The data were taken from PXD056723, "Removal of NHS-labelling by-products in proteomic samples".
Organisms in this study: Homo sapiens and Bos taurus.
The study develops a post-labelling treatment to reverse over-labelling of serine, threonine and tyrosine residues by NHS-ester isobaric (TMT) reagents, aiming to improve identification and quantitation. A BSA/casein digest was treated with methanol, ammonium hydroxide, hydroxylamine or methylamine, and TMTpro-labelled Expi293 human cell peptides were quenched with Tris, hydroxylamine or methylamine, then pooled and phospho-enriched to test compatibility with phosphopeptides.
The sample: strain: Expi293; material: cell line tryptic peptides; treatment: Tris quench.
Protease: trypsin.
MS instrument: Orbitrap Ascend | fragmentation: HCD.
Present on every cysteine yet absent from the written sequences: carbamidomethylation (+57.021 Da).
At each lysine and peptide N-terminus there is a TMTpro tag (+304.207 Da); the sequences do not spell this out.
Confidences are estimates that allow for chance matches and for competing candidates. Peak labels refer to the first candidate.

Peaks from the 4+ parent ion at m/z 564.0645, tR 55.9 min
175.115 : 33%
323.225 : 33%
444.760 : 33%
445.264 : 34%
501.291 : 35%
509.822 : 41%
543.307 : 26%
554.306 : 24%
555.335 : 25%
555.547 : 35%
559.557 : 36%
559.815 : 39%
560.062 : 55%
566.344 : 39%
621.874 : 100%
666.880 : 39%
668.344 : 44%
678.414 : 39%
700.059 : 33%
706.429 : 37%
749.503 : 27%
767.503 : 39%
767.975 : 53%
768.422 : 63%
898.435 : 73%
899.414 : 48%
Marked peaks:
175.115  y1 +R
554.306  y4 +ELH
668.344  y5 +N
898.435  y7 +TE
323.225  b3^2 +LRA
444.760  b5^2 +EN
621.874  b8^2 +LQL
678.414  b9^2 +L
559.557  precursor-H2O^4
559.815  precursor-NH3^4
445.264  b5^2+i
560.062  precursor-NH3^4+i
Best match: LRAENLQLLTENELHR [90%]
Modifications: only the fixed ones; Formula: C91[13C]7H166N28[15N]2O30; Error: -12.1 ppm; Explained intensity: 50%